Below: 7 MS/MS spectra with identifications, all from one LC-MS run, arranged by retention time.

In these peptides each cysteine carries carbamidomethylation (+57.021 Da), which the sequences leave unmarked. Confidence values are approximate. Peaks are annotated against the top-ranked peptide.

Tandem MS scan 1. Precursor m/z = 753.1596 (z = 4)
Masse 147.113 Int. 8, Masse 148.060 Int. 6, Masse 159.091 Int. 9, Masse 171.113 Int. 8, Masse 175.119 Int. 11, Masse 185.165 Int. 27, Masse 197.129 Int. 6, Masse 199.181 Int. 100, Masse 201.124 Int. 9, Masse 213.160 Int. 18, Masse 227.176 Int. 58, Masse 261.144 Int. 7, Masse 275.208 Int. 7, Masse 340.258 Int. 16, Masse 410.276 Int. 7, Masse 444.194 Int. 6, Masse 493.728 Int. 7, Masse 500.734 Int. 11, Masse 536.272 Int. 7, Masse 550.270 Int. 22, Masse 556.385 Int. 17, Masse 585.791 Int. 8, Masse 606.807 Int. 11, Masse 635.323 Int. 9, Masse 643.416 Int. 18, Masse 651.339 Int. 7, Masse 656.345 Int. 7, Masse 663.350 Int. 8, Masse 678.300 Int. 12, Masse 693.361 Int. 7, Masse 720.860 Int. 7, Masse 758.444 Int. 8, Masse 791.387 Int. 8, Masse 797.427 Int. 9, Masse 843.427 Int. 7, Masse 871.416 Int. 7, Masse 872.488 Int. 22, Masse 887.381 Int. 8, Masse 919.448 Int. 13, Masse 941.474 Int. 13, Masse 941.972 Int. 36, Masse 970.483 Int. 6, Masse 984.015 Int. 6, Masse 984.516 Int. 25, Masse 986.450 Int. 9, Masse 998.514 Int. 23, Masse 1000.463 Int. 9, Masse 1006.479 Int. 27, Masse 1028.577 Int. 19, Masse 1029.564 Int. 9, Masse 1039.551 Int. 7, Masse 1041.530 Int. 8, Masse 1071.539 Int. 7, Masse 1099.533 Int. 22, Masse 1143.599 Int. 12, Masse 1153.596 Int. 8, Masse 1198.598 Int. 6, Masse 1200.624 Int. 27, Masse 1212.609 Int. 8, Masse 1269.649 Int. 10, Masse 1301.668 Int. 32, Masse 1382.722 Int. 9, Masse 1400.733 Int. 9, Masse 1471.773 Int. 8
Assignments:
- a2, 199.181
- b2, 227.176
- y13, 1301.668
- y12, 1200.624
- internal IV-CO, 185.165
- y8, 872.488
- y10, 1028.577
- y6, 643.416
- internal IV, 213.160
- y5, 556.385
- b3, 340.258
- y11, 1143.599
- y14-H2O, 1382.722
- internal VT, 201.124
- y14, 1400.733
- b12 2+, 663.350
- internal VA, 171.113
- y24-NH3 2+, 1212.609
- y7, 758.444
- y15, 1471.773
- y1, 147.113
- y2, 275.208
- internal PALK, 410.276
- y13 2+, 651.339
Rank 1: LIIVEGCQRQGAIVAVTGDGVNDSPALKK isolated at M+1 (very high, 98%)
Matched intensity: 51% | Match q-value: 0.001

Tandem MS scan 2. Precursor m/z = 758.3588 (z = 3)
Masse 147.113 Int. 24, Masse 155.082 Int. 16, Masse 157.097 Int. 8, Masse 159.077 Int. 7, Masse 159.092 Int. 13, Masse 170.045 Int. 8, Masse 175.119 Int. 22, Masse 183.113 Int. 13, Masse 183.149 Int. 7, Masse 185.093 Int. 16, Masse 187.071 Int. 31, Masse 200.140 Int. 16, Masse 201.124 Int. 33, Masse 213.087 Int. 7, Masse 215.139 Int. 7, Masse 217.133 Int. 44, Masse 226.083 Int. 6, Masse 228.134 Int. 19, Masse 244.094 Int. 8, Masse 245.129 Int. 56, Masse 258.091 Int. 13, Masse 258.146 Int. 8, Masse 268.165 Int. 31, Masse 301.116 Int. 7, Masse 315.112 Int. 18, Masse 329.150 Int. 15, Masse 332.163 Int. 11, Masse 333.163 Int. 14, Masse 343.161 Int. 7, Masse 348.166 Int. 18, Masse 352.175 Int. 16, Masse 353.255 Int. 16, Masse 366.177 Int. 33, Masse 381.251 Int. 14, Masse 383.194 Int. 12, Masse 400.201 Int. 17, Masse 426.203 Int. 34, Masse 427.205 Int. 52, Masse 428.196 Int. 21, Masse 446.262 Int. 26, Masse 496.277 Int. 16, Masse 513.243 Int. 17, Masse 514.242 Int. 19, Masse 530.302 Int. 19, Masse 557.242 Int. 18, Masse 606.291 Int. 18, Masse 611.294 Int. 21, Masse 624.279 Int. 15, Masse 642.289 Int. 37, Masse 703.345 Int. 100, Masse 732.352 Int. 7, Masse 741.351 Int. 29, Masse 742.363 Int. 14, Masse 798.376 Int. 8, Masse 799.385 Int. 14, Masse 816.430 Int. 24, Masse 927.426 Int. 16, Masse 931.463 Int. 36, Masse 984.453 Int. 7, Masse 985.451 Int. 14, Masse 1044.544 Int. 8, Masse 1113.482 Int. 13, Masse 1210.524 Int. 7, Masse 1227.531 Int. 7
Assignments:
- y6, 703.345
- b5, 642.289
- y8, 931.463
- a2, 201.124
- b3, 366.177
- internal GE, 187.071
- b6, 741.351
- y4, 446.262
- y7, 816.430
- y1, 147.113
- internal LPCG, 428.196
- b4 isotope, 514.242
- internal NL, 228.134
- b3-H2O, 348.166
- b10 2+, 557.242
- internal PCG, 315.112
- y5, 606.291
- y7-NH3 2+, 400.201
- b4, 513.243
- b8, 927.426
- y6 2+, 352.175
- internal NL-CO, 200.140
- b5-H2O, 624.279
- b7 isotope, 799.385
- b9 isotope, 985.451
- internal PC, 258.091
- b10, 1113.482
- internal EN, 244.094
- y9, 1044.544
- b7, 798.376
- internal VG, 157.097
- y2-H2O, 258.146
- internal GEN, 301.116
- internal NLD, 343.161
- b11-NH3, 1210.524
- b9, 984.453
- internal GE-CO, 159.077
- b11, 1227.531
- internal EN-H2O, 226.083
Rank 1: EVHFEVGEGENLDLPCGLEK isolated at M+2 (very high, 99%)
Matched intensity: 60% | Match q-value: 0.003

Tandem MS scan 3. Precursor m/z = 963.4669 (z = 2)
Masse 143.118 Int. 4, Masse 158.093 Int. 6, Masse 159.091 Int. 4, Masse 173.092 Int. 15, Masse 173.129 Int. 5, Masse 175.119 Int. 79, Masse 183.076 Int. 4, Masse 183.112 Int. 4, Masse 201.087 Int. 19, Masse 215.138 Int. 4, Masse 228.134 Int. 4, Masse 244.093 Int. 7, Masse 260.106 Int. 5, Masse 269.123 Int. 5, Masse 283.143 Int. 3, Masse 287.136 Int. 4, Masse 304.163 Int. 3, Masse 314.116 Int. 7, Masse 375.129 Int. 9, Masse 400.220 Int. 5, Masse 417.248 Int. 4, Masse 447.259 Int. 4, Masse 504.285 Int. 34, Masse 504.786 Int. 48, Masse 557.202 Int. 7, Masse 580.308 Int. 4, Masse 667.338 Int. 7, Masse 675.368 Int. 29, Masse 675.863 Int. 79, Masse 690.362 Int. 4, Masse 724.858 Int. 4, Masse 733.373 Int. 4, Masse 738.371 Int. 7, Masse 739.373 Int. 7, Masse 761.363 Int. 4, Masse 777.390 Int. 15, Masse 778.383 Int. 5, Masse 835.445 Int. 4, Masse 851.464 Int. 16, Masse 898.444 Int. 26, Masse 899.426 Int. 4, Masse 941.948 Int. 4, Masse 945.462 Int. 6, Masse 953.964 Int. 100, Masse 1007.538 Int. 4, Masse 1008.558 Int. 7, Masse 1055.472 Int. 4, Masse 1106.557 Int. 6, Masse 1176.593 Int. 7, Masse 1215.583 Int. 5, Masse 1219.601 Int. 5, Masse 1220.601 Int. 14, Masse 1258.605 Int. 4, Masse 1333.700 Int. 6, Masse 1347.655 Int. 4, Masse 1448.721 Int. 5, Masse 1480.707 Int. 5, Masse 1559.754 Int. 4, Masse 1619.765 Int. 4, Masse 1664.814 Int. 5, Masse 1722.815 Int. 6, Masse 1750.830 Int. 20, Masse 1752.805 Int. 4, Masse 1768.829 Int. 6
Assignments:
- parent-NH3 2+, 953.964
- y11 2+ isotope, 675.863
- y1, 175.119
- y8 2+ isotope, 504.786
- y8 2+, 504.285
- y11 2+, 675.368
- b2, 201.087
- y7, 851.464
- a2, 173.092
- y10-NH3 isotope, 1220.601
- b3-H2O, 314.116
- y5, 667.338
- b5-H2O, 557.202
- y6 isotope, 739.373
- y6, 738.371
- internal QD, 244.093
- y1-NH3, 158.093
- internal MQ, 260.106
- y10-NH3, 1219.601
- y3-NH3, 400.220
- y4, 580.308
- b2-H2O, 183.076
- internal LN, 228.134
- b9-H2O, 1055.472
- y2-NH3, 287.136
- y3, 417.248
- y2, 304.163
Rank 1: EAMQDLNDRLASYLER isolated at M+2 (high, 90%) or EAMQDLN[Deamidated]DRLASYLER isolated at M+1 (very low, 5%)
A deamidated peptide is hard to tell from a heavier isotope of the unmodified one.
Matched intensity: 70% | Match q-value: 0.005

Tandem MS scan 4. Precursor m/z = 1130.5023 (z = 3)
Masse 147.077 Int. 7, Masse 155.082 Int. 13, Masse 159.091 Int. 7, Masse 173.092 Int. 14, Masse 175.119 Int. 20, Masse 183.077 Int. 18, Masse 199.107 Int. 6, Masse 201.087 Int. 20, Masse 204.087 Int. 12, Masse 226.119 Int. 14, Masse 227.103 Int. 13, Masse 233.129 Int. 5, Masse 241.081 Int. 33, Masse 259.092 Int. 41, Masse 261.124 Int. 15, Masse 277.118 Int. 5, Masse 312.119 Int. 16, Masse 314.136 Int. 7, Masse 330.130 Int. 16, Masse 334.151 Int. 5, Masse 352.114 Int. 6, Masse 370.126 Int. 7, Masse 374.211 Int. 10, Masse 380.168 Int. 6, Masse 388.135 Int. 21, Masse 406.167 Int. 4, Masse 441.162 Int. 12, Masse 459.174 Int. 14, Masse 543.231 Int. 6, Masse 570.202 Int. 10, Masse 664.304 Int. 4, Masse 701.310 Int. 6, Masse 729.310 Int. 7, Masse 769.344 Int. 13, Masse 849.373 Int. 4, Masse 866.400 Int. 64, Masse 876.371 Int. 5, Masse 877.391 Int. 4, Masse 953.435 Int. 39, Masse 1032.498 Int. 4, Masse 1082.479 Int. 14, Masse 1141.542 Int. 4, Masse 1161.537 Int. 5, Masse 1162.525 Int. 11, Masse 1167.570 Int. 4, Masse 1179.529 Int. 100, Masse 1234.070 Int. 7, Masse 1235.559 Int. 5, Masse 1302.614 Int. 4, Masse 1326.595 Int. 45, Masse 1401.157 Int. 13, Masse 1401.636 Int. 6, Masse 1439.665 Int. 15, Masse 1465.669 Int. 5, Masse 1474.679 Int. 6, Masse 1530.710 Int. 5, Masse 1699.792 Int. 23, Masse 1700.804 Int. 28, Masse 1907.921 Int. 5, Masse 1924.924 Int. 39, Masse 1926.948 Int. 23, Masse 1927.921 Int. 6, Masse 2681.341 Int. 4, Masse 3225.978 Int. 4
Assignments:
- y11, 1179.529
- y8, 866.400
- y12, 1326.595
- internal EE, 259.092
- y17, 1924.924
- y9, 953.435
- internal EE-H2O, 241.081
- y15 isotope, 1700.804
- y15, 1699.792
- internal EEE, 388.135
- b2, 201.087
- y1, 175.119
- b2-H2O, 183.077
- b3-H2O, 312.119
- b3, 330.130
- internal PY, 261.124
- y13, 1439.665
- a2, 173.092
- b4, 459.174
- y10, 1082.479
- internal PQ, 226.119
- y7, 769.344
- internal PE, 227.103
- internal PG, 155.082
- b4-H2O, 441.162
- b5-H2O, 570.202
- internal PYI, 374.211
- internal PES, 314.136
- imm. W, 159.091
- y21 2+, 1234.070
- internal EEE-H2O, 370.126
- internal PE-CO, 199.107
- internal NQH, 380.168
- internal YNQH, 543.231
- internal PY-CO, 233.129
- internal EF, 277.118
- y8-NH3, 849.373
Rank 1: EAEEEFWYNQHPQPYIFPESPGGTSYER isolated at M+2 (very high, 98%)
Matched intensity: 81% | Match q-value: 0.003

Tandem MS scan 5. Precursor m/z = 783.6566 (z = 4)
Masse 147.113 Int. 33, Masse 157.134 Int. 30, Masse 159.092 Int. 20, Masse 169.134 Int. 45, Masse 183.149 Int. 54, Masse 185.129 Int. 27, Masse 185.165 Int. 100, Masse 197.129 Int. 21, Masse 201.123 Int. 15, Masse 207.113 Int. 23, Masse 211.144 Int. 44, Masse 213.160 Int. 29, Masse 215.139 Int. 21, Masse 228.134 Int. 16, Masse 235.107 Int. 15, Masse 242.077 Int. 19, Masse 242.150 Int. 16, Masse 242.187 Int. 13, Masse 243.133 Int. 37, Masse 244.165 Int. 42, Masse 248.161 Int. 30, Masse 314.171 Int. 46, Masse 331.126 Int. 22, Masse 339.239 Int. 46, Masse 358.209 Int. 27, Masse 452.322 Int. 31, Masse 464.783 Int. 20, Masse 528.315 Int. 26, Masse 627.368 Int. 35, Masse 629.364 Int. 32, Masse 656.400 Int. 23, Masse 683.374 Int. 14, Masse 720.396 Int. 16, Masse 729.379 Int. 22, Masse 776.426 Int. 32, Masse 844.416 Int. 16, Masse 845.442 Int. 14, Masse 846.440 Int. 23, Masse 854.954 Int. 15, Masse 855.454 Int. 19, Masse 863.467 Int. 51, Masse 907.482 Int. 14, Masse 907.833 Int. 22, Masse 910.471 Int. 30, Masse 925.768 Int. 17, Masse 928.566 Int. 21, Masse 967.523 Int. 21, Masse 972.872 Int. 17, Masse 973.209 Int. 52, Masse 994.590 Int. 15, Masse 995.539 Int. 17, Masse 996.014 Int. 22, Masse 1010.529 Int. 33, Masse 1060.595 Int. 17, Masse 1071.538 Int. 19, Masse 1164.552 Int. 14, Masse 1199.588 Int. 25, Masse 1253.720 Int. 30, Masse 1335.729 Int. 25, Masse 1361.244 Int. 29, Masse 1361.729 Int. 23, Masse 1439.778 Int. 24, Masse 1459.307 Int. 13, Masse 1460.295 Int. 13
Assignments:
- y8, 863.467
- b3, 314.171
- y2, 244.165
- b2, 243.133
- y9, 1010.529
- y1, 147.113
- y7, 776.426
- y6, 629.364
- b16 2+, 910.471
- y3, 358.209
- y5, 528.315
- b15 2+, 846.440
- b6, 656.400
- a2, 215.139
- imm. W, 159.092
- b18 2+, 995.539
- y8-H2O, 845.442
Rank 1: LEALKTPGTWNHITEQIGMFSFTGLNPK isolated at M+1 (very high, 99%)
Matched intensity: 30% | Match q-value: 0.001

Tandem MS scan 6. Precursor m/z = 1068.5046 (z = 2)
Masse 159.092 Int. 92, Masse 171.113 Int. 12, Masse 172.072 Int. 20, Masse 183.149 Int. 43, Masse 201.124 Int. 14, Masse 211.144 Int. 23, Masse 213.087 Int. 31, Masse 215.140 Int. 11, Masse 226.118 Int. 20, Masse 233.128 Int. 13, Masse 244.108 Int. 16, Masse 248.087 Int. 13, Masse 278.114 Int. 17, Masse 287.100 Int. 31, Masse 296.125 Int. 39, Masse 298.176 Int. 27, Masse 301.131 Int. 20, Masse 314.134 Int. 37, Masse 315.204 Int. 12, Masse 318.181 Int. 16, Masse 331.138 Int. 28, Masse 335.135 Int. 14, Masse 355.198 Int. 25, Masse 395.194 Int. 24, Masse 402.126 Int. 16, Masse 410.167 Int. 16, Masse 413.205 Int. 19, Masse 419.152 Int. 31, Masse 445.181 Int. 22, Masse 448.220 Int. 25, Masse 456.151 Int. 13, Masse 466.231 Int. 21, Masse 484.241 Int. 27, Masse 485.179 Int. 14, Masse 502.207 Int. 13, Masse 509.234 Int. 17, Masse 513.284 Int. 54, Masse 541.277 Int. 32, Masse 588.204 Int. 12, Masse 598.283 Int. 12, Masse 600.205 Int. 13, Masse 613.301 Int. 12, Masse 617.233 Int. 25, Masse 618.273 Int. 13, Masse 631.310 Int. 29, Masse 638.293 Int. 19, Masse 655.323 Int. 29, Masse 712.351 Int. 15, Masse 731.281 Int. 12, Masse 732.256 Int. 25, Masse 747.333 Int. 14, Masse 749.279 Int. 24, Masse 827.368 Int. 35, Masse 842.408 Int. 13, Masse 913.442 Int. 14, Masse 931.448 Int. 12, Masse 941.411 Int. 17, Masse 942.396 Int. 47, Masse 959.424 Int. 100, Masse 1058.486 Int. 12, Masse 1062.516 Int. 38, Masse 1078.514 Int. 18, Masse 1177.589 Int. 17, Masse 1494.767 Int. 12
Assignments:
- y9, 959.424
- imm. W, 159.092
- y9-NH3, 942.396
- internal PDT-H2O, 296.125
- internal PDT, 314.134
- internal PISGW, 541.277
- y3-H2O, 287.100
- y4, 419.152
- internal PISGWN, 655.323
- internal PDTVAF, 631.310
- internal SGW, 331.138
- internal PIS, 298.176
- internal PDTVA, 484.241
- y7-NH3, 732.256
- internal PISG, 355.198
- b4, 448.220
- y7, 749.279
- internal SGWN, 445.181
- internal PDTV, 413.205
- b10, 1078.514
- b11, 1177.589
- y9-H2O, 941.411
- internal VAF, 318.181
- y4-NH3, 402.126
- internal GYN, 335.135
- b9-H2O, 913.442
- b8-H2O, 842.408
- y2, 248.087
- b9, 931.448
- y7-H2O, 731.281
- y10, 1058.486
- b2, 171.113
- y5-NH3, 588.204
Rank 1: IGYNPDTVAFVPISGWNGDN (high, 90%)
Precursor error: -0.6 ppm | Matched intensity: 59% | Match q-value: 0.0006

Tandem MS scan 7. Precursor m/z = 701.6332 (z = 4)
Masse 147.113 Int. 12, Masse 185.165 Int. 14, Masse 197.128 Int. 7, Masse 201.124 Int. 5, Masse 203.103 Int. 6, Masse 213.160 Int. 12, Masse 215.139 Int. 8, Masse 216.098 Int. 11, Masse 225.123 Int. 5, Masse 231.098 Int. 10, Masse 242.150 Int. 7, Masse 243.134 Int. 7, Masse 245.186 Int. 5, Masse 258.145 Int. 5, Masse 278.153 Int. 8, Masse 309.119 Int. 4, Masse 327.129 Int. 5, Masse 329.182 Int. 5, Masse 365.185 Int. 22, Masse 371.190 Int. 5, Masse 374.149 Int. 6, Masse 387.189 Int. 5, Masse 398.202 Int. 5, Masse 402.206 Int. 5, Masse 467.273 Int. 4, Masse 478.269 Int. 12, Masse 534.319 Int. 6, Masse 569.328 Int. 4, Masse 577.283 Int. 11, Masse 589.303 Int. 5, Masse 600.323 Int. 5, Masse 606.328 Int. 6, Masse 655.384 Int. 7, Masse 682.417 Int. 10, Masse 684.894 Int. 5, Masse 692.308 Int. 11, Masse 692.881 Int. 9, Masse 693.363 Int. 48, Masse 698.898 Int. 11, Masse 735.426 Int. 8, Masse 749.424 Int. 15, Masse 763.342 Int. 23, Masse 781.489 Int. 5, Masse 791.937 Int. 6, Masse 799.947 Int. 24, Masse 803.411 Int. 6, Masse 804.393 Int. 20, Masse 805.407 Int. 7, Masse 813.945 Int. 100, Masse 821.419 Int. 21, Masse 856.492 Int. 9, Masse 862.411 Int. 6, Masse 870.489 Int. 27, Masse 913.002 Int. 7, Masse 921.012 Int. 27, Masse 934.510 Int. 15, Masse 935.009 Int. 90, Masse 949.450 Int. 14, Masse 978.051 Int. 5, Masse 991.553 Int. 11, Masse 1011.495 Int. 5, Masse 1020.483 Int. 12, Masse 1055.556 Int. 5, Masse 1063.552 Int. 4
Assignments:
- b14 2+, 813.945
- b16 2+, 935.009
- y6, 693.363
- b15 2+, 870.489
- y3, 365.185
- y7, 821.419
- y7-NH3, 804.393
- b13 2+, 749.424
- y8, 934.510
- y1, 147.113
- y4, 478.269
- b17 2+, 991.553
- internal QS, 216.098
- b2, 231.098
- b12 2+, 692.881
- y2, 278.153
- internal IT, 215.139
- internal EI, 243.134
- internal IT-H2O, 197.128
- internal LQ, 242.150
- a2, 203.103
- y5, 606.328
- y7-H2O, 803.411
- internal ELQ, 371.190
- internal LQS, 329.182
- y7-H2O 2+, 402.206
- y5-NH3, 589.303
- internal LS, 201.124
- internal EI-H2O, 225.123
- y9, 1063.552
Rank 1: TEITDLRRTLQGLEIELQSQLSMK isolated at M+1 (very high, 99%)
Matched intensity: 63% | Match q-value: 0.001

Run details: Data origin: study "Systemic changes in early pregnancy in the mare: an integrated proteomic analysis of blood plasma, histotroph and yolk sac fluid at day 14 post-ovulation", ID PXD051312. Source organism: Equus caballus. The study examines systemic proteome changes in early equine pregnancy by comparing blood plasma from pregnant and non-pregnant Thoroughbred mares at day 14 after ovulation. Plasma results were aligned with proteomes of uterine fluid (histotroph) and conceptus yolk sac fluid from 14-day pregnant mares. Enzyme used for proteolysis: trypsin. Fragment ions were generated by HCD.